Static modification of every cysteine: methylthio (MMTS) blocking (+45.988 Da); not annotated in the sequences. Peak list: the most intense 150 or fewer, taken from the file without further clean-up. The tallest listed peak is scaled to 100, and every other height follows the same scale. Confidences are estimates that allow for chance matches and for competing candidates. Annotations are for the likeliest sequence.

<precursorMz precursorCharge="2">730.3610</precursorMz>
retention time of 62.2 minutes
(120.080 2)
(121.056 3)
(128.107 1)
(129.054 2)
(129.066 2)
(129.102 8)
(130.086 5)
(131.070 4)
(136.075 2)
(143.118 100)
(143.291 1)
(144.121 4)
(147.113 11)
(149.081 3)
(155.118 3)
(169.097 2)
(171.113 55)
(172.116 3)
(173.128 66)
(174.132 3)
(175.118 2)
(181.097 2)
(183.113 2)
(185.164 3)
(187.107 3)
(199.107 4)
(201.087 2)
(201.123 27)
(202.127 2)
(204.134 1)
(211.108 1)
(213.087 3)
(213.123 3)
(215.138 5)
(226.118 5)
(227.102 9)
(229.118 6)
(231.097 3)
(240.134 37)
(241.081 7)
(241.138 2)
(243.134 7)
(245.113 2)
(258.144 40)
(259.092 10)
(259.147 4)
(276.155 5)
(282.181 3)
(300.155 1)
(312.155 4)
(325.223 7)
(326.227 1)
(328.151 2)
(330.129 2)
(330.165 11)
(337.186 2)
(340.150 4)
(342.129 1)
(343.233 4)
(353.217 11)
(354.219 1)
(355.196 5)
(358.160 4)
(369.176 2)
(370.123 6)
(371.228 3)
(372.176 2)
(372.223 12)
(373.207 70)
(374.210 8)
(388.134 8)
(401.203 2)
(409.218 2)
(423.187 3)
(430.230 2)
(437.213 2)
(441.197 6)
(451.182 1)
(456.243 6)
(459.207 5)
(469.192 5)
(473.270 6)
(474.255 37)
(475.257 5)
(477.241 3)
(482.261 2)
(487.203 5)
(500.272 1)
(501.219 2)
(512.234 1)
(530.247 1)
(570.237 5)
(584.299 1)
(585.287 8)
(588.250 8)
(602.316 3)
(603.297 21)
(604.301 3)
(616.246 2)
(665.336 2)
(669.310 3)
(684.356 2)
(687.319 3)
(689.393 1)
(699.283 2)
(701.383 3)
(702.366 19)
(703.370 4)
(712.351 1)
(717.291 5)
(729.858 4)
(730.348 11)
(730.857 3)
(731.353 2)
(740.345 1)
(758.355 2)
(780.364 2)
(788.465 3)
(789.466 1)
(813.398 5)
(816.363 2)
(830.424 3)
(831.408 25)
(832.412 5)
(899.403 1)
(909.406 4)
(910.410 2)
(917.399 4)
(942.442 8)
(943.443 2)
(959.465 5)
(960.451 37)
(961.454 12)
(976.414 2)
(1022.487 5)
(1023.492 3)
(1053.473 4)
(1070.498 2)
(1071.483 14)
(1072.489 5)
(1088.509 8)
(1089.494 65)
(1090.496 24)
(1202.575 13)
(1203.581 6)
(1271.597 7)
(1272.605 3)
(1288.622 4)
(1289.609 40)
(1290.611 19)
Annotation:
147.113 y1+ +K
276.155 y2+ +Q[+0.9840]
373.207 y3+ +P
474.255 y4+ +T
603.297 y5+ +E
702.366 y6+ +V
831.408 y7+ +E
960.451 y8+ +E
1089.494 y9+ +E
1202.575 y10+ +I
1289.609 y11+ +S
171.113 b2+ +AV
258.144 b3+ +S
371.228 b4+ +I
500.272 b5+ +E
758.355 b7+ +EE
129.102 y1-H2O+
130.086 y1-NH3+
355.196 y3-H2O+
456.243 y4-H2O+
585.287 y5-H2O+
684.356 y6-H2O+
813.398 y7-H2O+
942.442 y8-H2O+
1071.483 y9-H2O+
1271.597 y11-H2O+
240.134 b3-H2O+
353.217 b4-H2O+
482.261 b5-H2O+
740.345 b7-H2O+
143.118 a2+
343.233 a4+
169.097 internal-VS-H2O
173.128 internal-SI-CO
181.097 internal-TP-H2O
183.113 internal-SI-H2O
187.107 internal-VS
199.107 internal-TP
201.123 internal-SI
211.108 internal-EV-H2O
213.087 internal-ET-H2O
215.138 internal-IE-CO
227.102 internal-PQ[+0.9840]
229.118 internal-EV
231.097 internal-ET
241.081 internal-EE-H2O
243.134 internal-IE
259.092 internal-EE
312.155 internal-SIE-H2O
328.151 internal-ETP
330.165 internal-SIE
340.150 internal-EEV-H2O
358.160 internal-EEV
370.123 internal-EEE-H2O
372.176 internal-IEE
388.134 internal-EEE
459.207 internal-SIEE
487.203 internal-EEEV
501.219 internal-IEEE
144.121 a2+ isotope
172.116 b2+ isotope
174.132 internal-SI-CO isotope
202.127 internal-SI isotope
241.138 b3-H2O+ isotope
259.147 b3+ isotope
354.219 b4-H2O+ isotope
374.210 y3+ isotope
475.257 y4+ isotope
604.301 y5+ isotope
703.370 y6+ isotope
832.412 y7+ isotope
943.443 y8-H2O+ isotope
961.454 y8+ isotope
1072.489 y9-H2O+ isotope
1090.496 y9+ isotope
1203.581 y10+ isotope
1272.605 y11-H2O+ isotope
1290.611 y11+ isotope
Possible peptides:
- AVSIEEEVETPQ[+0.9840]K	0.99
Modifications: deamidation on Q12; Formula: C62H102N14O26; Intensity explained: 82%; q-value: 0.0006; Source protein: Nucleolar protein 56 (AXG93_2415s1090, A0A176VUP9); Location: 595-607; Species: Marchantia polymorpha; Stretches of unproven order: A1-V2

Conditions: The sample was obtained from Marchantia polymorpha. The peptides result from digestion with trypsin. Instrument: Orbitrap Exploris 480 (fragmentation by HCD).